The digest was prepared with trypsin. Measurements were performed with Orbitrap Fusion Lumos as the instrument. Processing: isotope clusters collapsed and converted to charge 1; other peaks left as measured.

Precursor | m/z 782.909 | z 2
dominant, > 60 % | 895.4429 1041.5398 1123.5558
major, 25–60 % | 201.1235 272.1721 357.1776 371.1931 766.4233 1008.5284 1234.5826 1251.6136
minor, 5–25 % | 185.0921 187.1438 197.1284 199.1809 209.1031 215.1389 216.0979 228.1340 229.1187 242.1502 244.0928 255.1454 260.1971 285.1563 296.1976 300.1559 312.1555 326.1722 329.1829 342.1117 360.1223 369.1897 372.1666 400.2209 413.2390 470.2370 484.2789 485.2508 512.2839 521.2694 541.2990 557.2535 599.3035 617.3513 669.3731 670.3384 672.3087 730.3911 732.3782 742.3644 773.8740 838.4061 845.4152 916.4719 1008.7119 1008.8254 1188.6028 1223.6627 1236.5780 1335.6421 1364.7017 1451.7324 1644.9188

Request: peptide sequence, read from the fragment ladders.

Precursor m/z 782.909 at 2+ works out to 1563.803 Da neutral mass.

y series, read from the C-terminus, starting from water plus a proton (19.018):
y2 260.1971: +241.1793 = tentatively K + L/I, order unknown
y ion 617.3513: +357.1542 = a gap (residues unknown)
y ion 732.3782: +115.0269 = D
y ion 895.4429: +163.0647 = Y
y ion 1008.5284: +113.0855 = L/I
y ion 1123.5558: +115.0274 = D
y ion 1251.6136: +128.0578 = Q
y ion 1364.7017: +113.0881 = L/I
y ion 1451.7324: +87.0307 = S
End of the y ladder to MH+: 113.08 = L/I

So far the sequence reads LSLQDLYD<357.1542><241.1793>, with masses in place of the unread parts. L is written for L/I.

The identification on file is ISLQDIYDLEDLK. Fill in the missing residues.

- LED: calculated 357.154, observed 357.1542
- LK: calculated 241.179, observed 241.1793
Total: 1563.803 Da calculated, 1563.803 Da from the precursor.

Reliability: 99%
Fragment assignments: 201.12 = b2, 260.20 = y2, 296.20 = b3-H2O, 329.18 = internal SLQ, 357.18 = internal LQD, 617.35 = y5, 732.38 = y6, 895.44 = y7, 1008.53 = y8, 1123.56 = y9, 1234.58 = y10-NH3, 1251.61 = y10, 1364.70 = y11, 1451.73 = y12